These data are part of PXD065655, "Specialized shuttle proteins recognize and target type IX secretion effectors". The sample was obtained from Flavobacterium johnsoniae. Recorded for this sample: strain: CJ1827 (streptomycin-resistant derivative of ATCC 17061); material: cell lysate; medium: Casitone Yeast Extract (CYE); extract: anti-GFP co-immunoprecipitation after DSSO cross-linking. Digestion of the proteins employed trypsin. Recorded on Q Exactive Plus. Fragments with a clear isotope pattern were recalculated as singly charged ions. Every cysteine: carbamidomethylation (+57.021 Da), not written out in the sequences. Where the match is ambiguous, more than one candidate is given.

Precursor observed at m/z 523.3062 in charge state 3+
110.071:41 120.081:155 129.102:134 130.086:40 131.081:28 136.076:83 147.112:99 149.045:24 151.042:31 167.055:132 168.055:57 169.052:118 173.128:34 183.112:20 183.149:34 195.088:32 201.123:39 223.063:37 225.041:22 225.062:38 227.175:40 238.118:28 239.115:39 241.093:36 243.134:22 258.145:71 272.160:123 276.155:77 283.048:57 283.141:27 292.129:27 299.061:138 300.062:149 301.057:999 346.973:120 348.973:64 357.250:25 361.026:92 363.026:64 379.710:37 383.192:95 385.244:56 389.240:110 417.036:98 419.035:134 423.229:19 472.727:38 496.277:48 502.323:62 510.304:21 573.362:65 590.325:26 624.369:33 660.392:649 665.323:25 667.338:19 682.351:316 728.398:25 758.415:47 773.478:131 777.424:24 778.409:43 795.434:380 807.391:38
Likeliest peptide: NGKPIGDLISAIIEK, probability 0.99
Mods: none; Chemical formula: C70H122N18O22; Theoretical neutral mass: 1566.8981 Da; Mass error: -0.9 ppm; Explained intensity: 44%; Bonds covered: 9 of 14; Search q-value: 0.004; Protein: Candidate deacetylase Carbohydrate esterase family 14 (Fjoh_2961, A5FFN5); Protein positions: 301-315; Order not shown by the fragments: N1-I5, G6-D7
Fragment assignments: 129.102: y1-H2O, 130.086: y1-NH3, 147.112: y1, 258.145: y2-H2O, 272.160: ISA internal, 276.155: y2, 283.141: b3-NH3, 383.192: PIGD internal, 385.244: LISA internal, 389.240: y3, 496.277: PIGDL internal, 502.323: y4, 510.304: b5, 573.362: y5, 660.392: y6, 665.323: b7-NH3, 682.351: b7, 773.478: y7, 777.424: b8-H2O, 778.409: b8-NH3, 795.434: b8